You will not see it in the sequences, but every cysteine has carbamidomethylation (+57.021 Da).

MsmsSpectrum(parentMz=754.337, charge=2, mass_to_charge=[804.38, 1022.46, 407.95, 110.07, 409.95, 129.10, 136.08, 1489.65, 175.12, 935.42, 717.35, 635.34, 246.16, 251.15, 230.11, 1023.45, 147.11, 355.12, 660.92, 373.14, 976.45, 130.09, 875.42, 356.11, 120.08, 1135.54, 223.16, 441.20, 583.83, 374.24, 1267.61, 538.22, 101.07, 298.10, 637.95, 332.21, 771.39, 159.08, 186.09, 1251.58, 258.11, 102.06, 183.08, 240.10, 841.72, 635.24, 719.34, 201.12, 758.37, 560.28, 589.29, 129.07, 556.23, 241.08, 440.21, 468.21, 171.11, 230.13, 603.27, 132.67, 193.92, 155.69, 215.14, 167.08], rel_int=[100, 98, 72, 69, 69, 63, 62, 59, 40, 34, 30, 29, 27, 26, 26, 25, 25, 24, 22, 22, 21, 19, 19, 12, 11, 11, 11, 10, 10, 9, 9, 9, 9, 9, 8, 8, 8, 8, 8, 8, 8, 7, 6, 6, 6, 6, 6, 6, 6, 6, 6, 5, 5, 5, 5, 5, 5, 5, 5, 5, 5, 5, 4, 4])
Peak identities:
y(1)	175.12
y(2)	246.16
y(5)	589.29
y(7)	717.35
y(8)	804.38
y(9)	935.42
y(10)	1022.46
y(11)	1135.54
b(2)	258.11
b(3)	373.14
b(2)-H2O	240.10
b(2)-NH3	241.08
b(3)-H2O	355.12
b(3)-NH3	356.11
b(4)-H2O	468.21
a(1)	101.07
a(2)	230.11
imm(E)	102.06
Peptide call: QEDISMSGAS[Formyl]VEAR (0.85)
PTMs: formylation on S10
Formula: C59H98N18O26S
Explained intensity: 37%
Backbone bonds with an ion: 9 of 13
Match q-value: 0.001
Protein match: 3-methylcrotonyl-CoA carboxylase, putative (Tb08.10K10.840, Q57YQ4)
Protein positions: 341-354
Taxon: Trypanosoma brucei
Measured neutral mass: 1506.659 Da

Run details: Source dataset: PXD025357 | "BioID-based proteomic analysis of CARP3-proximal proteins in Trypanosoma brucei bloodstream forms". Sampled organism(s): Trypanosoma brucei. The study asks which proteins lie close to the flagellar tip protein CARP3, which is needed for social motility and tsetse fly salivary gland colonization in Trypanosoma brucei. Protein cleavage by trypsin. MS/MS acquired on Q Exactive. Multiply charged fragments may be listed at their singly charged m/z, since the data were charge-deconvoluted.